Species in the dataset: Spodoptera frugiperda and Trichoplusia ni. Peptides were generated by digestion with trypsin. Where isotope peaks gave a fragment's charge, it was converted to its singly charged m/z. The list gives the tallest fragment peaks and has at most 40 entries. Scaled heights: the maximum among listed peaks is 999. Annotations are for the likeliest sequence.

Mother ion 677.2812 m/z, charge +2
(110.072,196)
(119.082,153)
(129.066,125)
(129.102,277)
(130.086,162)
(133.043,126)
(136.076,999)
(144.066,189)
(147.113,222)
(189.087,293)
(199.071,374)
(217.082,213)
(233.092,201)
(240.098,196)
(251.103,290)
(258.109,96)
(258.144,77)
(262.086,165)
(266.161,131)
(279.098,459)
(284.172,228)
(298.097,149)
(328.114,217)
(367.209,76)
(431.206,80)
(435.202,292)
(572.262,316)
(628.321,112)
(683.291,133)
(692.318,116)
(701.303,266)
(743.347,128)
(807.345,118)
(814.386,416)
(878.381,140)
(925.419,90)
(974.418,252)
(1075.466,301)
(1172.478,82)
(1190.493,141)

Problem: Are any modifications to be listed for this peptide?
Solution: Yes, carbamidomethylation on C4 and carbamidomethylation on C8.

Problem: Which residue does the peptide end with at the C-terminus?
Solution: Lysine, symbol K.

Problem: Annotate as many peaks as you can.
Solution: 147.11 -> y_1, 435.20 -> y_3, 572.26 -> y_4, 701.30 -> y_5, 814.39 -> y_6, 974.42 -> y_7, 1075.47 -> y_8, 1190.49 -> y_9, 279.10 -> b_2, 129.10 -> y_1-H2O, 130.09 -> y_1-NH3, 258.14 -> y_2-NH3, 683.29 -> y_5-H2O, 1172.48 -> y_9-H2O, 251.10 -> a_2, 189.09 -> DT-CO internal, 199.07 -> DT-H2O internal, 217.08 -> DT internal, 262.09 -> TC(+57.02) internal, 298.10 -> HC(+57.02) internal, 110.07 -> Imm-H, 133.04 -> Imm-C(cam), 136.08 -> Imm-Y

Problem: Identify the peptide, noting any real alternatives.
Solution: {"YDTC(+57.02)IEHC(+57.02)QK": "confident, 99%"}

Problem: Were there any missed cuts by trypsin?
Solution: No missed cleavages.